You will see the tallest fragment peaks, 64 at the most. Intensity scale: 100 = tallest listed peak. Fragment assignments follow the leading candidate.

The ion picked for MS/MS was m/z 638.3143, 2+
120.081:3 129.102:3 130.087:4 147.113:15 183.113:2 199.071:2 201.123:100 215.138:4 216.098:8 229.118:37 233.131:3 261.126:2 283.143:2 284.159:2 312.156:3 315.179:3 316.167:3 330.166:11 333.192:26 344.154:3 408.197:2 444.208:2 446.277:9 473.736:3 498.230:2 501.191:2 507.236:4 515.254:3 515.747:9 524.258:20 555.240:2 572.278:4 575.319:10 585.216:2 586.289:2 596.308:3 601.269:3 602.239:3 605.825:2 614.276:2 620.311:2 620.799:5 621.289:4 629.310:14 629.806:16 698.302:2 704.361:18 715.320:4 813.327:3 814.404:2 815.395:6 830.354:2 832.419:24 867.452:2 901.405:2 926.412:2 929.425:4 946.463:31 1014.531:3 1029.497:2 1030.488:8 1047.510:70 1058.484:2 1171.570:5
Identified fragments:
147.113  y1 +K
333.192  y2 +W
446.277  y3 +I
575.319  y4 +E
704.361  y5 +E
832.419  y6 +Q
946.463  y7 +N
473.736  y7++
1047.510  y8 +T
524.258  y8++
229.118  b2 +DI
330.166  b3 +T
444.208  b4 +N
830.354  b7 +QEE
129.102  y1-H2O
130.087  y1-NH3
315.179  y2-H2O
316.167  y2-NH3
814.404  y6-H2O
815.395  y6-NH3
408.197  y6-NH3++
1029.497  y8-H2O
1030.488  y8-NH3
515.254  y8-H2O++
515.747  y8-NH3++
312.156  b3-H2O
555.240  b5-NH3
813.327  b7-NH3
926.412  b8-NH3
201.123  a2
629.310  p-H2O++
629.806  p-NH3++
215.138  internal IT
216.098  internal TN
344.154  internal TNQ
501.191  internal NQEE
Possible peptides:
#1 DITNQEEIWK: secure
Mods: none
Monoisotopic mass: 1274.6143 Da
Mass error: -0.2 ppm
Matched intensity: 86%
Observed mass: 1274.614 Da
Order taken from the database: D1-I2

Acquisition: The sample: run type: standard. The fragmentation method was HCD. Material: synthetic peptides.